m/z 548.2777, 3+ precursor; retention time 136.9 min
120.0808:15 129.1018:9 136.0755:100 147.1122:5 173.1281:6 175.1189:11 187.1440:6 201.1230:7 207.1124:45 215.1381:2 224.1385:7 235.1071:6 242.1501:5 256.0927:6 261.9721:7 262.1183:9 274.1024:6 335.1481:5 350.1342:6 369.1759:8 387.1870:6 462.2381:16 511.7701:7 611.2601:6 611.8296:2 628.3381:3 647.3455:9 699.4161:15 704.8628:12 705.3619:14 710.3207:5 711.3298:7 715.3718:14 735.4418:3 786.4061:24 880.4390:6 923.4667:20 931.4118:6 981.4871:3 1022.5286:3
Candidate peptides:
1. AYDASLVHASGPGLER	99%
Chemical formula: C71H111N21O24; Error: +0.1 ppm; Protein match: Calponin-homology (CH) domain-containing protein (TRIADDRAFT_62084, B3SCS9); Neutral mass: 1641.811 Da
Peaks accounted for:
120.0808 15 unassigned
129.1018 9 unassigned
136.0755 100 imm(Y)
147.1122 5 unassigned
173.1281 6 internal SL-CO
175.1189 11 y1
187.1440 6 unassigned
201.1230 7 internal SL
207.1124 45 a2
215.1381 2 unassigned
224.1385 7 unassigned
235.1071 6 b2
242.1501 5 unassigned
256.0927 6 internal DAS-H2O
261.9721 7 unassigned
262.1183 9 unassigned
274.1024 6 internal DAS
335.1481 5 unassigned
350.1342 6 b3
369.1759 8 unassigned
387.1870 6 internal DASL
462.2381 16 y9(2+)
511.7701 7 y10(2+)
611.2601 6 unassigned
611.8296 2 y12(2+)
628.3381 3 y6
647.3455 9 y13(2+)
699.4161 15 unassigned
704.8628 12 y14(2+)
705.3619 14 y14(2+) iso1
710.3207 5 unassigned
711.3298 7 unassigned
715.3718 14 y7
735.4418 3 unassigned
786.4061 24 y8
880.4390 6 unassigned
923.4667 20 y9
931.4118 6 unassigned
981.4871 3 unassigned
1022.5286 3 y10

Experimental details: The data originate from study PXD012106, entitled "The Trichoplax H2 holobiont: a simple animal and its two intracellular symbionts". Sample: Trichoplax sp. H2. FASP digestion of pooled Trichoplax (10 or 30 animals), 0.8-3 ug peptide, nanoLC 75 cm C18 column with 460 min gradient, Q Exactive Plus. Recorded for this sample: material: whole animals. Digestion protease: trypsin. How were the ions fragmented? By HCD.